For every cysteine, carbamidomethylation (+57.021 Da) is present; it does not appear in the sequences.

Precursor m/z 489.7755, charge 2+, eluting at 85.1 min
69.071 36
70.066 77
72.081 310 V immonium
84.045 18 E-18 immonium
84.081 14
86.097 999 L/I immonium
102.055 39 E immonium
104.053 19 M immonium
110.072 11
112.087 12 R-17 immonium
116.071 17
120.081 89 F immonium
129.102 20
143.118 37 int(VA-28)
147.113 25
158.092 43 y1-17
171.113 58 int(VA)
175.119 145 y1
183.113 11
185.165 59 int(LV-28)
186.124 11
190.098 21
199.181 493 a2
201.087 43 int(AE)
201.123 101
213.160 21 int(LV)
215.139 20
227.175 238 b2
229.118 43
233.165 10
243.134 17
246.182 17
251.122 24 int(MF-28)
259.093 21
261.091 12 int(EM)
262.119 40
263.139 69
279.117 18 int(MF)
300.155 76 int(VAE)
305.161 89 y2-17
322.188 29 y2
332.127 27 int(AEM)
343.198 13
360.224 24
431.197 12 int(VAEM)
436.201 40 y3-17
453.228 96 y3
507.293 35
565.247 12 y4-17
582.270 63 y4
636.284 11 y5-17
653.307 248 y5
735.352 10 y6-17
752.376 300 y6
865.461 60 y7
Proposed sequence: ILVAEMFR
Certainty: high, 99%
Mods: none; Elemental formula: C45H75N11O11S; Theoretical neutral mass: 977.5368 Da; Bond coverage: 7 of 7; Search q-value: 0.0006; Precursor neutral mass: 977.536 Da; Termini: one end was not made by the enzyme

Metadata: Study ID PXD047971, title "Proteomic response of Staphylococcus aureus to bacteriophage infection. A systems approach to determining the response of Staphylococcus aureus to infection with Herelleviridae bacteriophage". Biological source: Staphylococcus aureus. The enzyme used for digestion was trypsin. Instrument used: Q Exactive HF.